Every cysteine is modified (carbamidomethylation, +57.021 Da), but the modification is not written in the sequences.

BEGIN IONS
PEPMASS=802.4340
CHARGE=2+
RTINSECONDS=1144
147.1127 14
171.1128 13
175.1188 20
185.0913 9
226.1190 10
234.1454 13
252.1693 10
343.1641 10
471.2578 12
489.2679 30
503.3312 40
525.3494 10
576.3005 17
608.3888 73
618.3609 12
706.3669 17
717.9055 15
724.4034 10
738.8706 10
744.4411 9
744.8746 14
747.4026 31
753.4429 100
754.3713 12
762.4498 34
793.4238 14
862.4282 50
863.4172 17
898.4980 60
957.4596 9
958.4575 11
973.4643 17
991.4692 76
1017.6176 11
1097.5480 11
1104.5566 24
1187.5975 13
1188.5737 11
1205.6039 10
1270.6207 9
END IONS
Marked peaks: 147.1127 = y1+ +K, 234.1454 = y2+ +S, 489.2679 = y5+ +PSA, 576.3005 = y6+ +S, 898.4980 = y9+ +PPK, 171.1128 = b2+ +VA, 525.3494 = b5+ +VVR, 706.3669 = b6+ +T[Phospho], 471.2578 = y5-H2O+, 252.1693 = b3-H2O+, 608.3888 = b6-H3PO4+, 1017.6176 = b10-H3PO4+, 753.4429 = parent-H3PO4++, 793.4238 = parent-H2O++, 185.0913 = int SP, 343.1641 = int SPSA
Likeliest peptide: VAVVRT[Phospho]PPKSPSASK
ID confidence: secure, 99%
PTMs: phosphorylation on T6 | Explained intensity: 46% | Species: Mus musculus

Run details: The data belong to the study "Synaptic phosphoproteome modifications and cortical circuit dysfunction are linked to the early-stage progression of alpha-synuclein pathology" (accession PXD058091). Derived from Mus musculus. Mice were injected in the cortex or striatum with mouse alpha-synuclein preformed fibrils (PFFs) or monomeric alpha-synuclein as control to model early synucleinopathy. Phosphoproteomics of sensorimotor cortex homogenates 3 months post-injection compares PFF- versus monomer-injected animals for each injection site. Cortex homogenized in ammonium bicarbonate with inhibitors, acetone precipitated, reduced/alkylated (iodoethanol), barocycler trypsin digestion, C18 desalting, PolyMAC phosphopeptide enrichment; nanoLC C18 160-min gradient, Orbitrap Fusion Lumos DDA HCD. The sample: strain: C57; material: sensorimotor cortex homogenate; treatment: monomeric alpha-synuclein (control); time: 3 months post-injection; extract: phosphopeptide enrichment (PolyMAC). Protease for the digest: trypsin. The measurements used Orbitrap Fusion Lumos as the mass spectrometer and HCD for fragmentation.